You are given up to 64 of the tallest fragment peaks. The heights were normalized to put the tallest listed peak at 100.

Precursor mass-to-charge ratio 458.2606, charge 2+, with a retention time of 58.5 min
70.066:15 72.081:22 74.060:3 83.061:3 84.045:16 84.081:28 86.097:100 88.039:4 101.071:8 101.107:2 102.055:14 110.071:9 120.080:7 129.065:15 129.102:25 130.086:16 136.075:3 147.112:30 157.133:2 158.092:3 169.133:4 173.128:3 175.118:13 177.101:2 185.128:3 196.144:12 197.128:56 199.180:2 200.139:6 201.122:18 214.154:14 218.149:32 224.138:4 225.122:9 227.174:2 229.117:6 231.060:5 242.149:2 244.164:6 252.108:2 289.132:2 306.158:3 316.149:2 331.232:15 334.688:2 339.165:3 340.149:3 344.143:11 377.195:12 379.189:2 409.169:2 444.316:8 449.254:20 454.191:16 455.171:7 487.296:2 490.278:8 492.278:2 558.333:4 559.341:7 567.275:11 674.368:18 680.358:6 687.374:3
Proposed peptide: QIDDILAK 0.99
Calculated mass: 914.5073 Da
Matched intensity: 66%
Protein: Keratin, type I cytoskeletal 18-like (LOC115577206, A0A671WW90)
Measured neutral mass: 914.507 Da
Residues the ladder does not order: Q1-I2
Marked peaks:
ion	m/z
y1	147.112
y2	218.149
y3	331.232
y4	444.316
y5	559.341
y6	674.368
b2	242.149
y1-H2O	129.102
y1-NH3	130.086
y2-H2O	200.139
y2-NH3	201.122
b2-H2O	224.138
b2-NH3	225.122
b3-H2O	339.165
b3-NH3	340.149
b4-H2O	454.191
b4-NH3	455.171
b5-H2O	567.275
b6-H2O	680.358
a1	101.071
a2	214.154
p-H2O++	449.254
int. LA-CO	157.133
int. LA	185.128
int. IL-CO	199.180
int. IL	227.174
int. ID	229.117
int. DD	231.060
int. IDD	344.143
immonium Q-NH3	84.045
immonium K-NH3	84.081
immonium L/I	86.097
immonium D	88.039
immonium K	101.107

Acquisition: The sample was taken from Sparus aurata. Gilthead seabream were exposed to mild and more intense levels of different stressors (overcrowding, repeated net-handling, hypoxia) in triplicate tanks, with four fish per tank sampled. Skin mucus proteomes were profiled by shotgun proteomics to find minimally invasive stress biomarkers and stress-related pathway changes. Conditions of this sample: material: skin mucus; treatment: repeated net-handling. Proteins were subjected to digestion with trypsin. These spectra were measured on Q Exactive.